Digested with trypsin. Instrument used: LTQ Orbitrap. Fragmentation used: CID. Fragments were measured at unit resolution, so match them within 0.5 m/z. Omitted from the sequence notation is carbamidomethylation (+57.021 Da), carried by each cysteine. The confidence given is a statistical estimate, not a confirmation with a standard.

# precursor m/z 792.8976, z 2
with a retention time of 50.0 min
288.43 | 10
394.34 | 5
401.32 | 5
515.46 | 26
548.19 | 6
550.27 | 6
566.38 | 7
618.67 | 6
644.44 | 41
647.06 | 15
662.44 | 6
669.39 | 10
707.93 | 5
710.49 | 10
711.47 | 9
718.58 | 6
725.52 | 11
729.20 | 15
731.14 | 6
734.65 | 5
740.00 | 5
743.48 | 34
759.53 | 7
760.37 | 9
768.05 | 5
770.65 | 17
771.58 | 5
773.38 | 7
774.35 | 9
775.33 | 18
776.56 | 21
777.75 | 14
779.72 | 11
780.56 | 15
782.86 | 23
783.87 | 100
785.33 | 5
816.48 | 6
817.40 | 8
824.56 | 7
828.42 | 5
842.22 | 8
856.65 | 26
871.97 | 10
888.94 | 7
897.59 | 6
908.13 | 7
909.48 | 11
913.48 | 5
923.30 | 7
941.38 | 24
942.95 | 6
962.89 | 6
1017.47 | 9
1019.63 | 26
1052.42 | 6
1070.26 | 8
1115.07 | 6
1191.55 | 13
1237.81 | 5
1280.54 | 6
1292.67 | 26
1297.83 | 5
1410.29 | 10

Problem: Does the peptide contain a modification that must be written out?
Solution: No, none to report.

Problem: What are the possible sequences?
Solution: YETGDYLVENLLR [0.99]

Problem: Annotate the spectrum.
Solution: y2 288.43; b3 394.34; y3 401.32; y4 515.46; b5-18 548.19; b5 566.38; y5 644.44; y11^2+ 647.06; y6-18 725.52; b6 729.20; y6 743.48; prec-18^2+ 783.87; b7-18 824.56; b7 842.22; y7 856.65; a8 913.48; b8-18 923.30; b8 941.38; y8 1019.63; b9-18 1052.42; b9 1070.26; y10 1191.55; b11-17 1280.54; y11 1292.67; b11 1297.83

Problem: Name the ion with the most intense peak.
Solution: You are looking at prec-18^2+ at m/z 783.87, which corresponds to the whole peptide after loss of water.

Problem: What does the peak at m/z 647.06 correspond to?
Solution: The ion at m/z 647.06 is y11^2+, corresponding to the last 11 residues (TGDYLVENLLR), charge 2+.

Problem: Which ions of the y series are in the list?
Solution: y2, y3, y4, y5, y6, y7, y8, y10 and y11.